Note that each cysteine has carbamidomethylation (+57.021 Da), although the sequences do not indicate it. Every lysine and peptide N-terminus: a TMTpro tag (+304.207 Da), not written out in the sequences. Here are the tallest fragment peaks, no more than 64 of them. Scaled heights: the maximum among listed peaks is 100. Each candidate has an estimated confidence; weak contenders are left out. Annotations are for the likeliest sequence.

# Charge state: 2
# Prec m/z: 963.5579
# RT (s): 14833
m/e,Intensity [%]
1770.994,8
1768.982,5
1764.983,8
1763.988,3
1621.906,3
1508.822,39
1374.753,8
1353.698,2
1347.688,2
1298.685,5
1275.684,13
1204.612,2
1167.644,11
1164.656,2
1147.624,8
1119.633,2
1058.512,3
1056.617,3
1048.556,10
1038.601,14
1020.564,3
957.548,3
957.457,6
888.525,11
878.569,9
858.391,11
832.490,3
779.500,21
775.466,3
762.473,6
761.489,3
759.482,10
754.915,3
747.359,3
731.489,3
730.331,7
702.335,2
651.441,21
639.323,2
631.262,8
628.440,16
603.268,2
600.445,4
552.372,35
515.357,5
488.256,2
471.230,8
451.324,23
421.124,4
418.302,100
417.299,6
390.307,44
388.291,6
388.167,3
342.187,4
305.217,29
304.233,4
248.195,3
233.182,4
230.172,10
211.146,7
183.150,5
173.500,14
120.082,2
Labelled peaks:
ion	m/z
y1	451.324
y2	552.372
y3	651.441
y4	779.500
y5	878.569
y6	1038.601
y7	1167.644
y8	1298.685
y10	1508.822
y10(2+)	754.915
b1	418.302
b2	515.357
b3	628.440
b4	759.482
b5	888.525
b6	1048.556
b7	1147.624
b8	1275.684
b9	1374.753
y4-H2O	761.489
y4-NH3	762.473
a1	390.307
a3	600.445
a4	731.489
a6	1020.564
a7	1119.633
internal PL-CO	183.150
internal PL	211.146
internal PLM	342.187
internal CVQ	388.167
internal MEC	421.124
internal PLME	471.230
internal PLMEC	631.262
internal PLMECV	730.331
tag ion	305.217
Peptide call: LPLMECVQVTK
Confidence: 99%
Elemental formula: C73[13C]14H150N16[15N]4O23S2 | Theoretical neutral mass: 1925.0975 Da | Bond coverage: 10 of 10 | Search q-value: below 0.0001 | Precursor neutral mass: 1925.101 Da

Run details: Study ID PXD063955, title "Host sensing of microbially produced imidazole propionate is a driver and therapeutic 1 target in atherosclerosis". Species: Mus musculus. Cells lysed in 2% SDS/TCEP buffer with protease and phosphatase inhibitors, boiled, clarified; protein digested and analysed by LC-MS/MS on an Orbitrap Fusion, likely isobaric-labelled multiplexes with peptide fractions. Protease for the digest: trypsin. The instrument in this experiment was Orbitrap Fusion; ions were fragmented by HCD.